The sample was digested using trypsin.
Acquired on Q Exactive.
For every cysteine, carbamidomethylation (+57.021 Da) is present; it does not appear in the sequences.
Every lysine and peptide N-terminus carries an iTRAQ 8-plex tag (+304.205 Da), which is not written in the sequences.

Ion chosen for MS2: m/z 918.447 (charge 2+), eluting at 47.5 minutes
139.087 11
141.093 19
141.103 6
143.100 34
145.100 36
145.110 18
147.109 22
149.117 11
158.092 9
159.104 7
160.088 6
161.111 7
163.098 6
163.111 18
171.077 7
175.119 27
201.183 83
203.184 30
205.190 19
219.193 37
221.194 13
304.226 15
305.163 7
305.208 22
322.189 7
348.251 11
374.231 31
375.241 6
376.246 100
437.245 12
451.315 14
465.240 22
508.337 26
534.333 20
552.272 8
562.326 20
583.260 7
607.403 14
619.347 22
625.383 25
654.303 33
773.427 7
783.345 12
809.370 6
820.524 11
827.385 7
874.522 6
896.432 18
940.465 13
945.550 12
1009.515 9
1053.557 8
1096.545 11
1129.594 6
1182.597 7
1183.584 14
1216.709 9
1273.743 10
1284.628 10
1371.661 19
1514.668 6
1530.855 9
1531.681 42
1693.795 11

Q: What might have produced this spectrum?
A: CSTSSLLEACTFR - 99%

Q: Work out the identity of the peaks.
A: 175.119 is y1; 322.189 is y2; 583.260 is y4; 654.303 is y5; 783.345 is y6; 896.432 is y7; 1009.515 is y8; 1096.545 is y9; 1183.584 is y10; 1284.628 is y11; 1371.661 is y12; 465.240 is b1; 552.272 is b2; 827.385 is b5; 940.465 is b6; 1053.557 is b7; 1182.597 is b8; 158.092 is y1-NH3; 305.163 is y2-NH3; 809.370 is b5-H2O; 437.245 is a1
Probable co-eluting peptide: AWGPGLEGGVVGK [z=2] - 451.315 is y1; 508.337 is y2; 562.326 is b2; 619.347 is b3; 773.427 is b5; 820.524 is y6; 1129.594 is b9; 1273.743 is y11